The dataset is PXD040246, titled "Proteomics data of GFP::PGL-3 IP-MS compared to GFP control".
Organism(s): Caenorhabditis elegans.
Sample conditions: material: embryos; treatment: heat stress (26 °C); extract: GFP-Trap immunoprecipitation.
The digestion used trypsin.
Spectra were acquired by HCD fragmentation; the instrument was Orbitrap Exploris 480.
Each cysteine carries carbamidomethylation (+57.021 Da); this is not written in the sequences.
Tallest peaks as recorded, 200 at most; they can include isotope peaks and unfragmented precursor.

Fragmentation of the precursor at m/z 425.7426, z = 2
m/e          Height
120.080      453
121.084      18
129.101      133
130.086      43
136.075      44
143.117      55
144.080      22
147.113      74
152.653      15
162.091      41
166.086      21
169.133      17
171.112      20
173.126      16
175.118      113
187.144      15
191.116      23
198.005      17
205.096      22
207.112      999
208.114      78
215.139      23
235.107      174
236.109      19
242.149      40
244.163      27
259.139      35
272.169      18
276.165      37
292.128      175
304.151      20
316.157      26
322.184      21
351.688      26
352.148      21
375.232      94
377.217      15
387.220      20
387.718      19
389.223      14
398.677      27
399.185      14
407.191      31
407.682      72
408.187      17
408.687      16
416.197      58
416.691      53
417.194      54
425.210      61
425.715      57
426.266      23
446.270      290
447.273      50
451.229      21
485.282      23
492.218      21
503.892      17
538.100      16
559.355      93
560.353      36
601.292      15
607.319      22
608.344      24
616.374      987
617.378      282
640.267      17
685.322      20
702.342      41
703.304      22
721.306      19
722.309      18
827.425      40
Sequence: SFGLAVTR
Confidence: 0.99
Other contenders: nothing close
Mods: none; Elemental formula: C38H63N11O11; Theoretical neutral mass: 849.4709 Da; Error: -0.2 ppm; Matched intensity: 72%; Organism: Caenorhabditis elegans; Observed mass: 849.471 Da
Interpreted peaks:
| m/z | ion |
|---|---|
| 175.118 | y1 |
| 276.165 | y2 |
| 375.232 | y3 |
| 446.270 | y4 |
| 559.355 | y5 |
| 616.374 | y6 |
| 235.107 | b2 |
| 292.128 | b3 |
| 259.139 | y2-NH3 |
| 207.112 | a2 |
| 143.117 | internal-GL-CO |
| 171.112 | internal-GL |
| 205.096 | internal-FG |
| 242.149 | internal-GLA |
| 120.080 | imm. F |
| 121.084 | imm. F iso1 |
| 208.114 | a2 iso1 |
| 236.109 | b2 iso1 |
| 447.273 | y4 iso1 |
| 560.353 | y5 iso1 |
| 617.378 | y6 iso1 |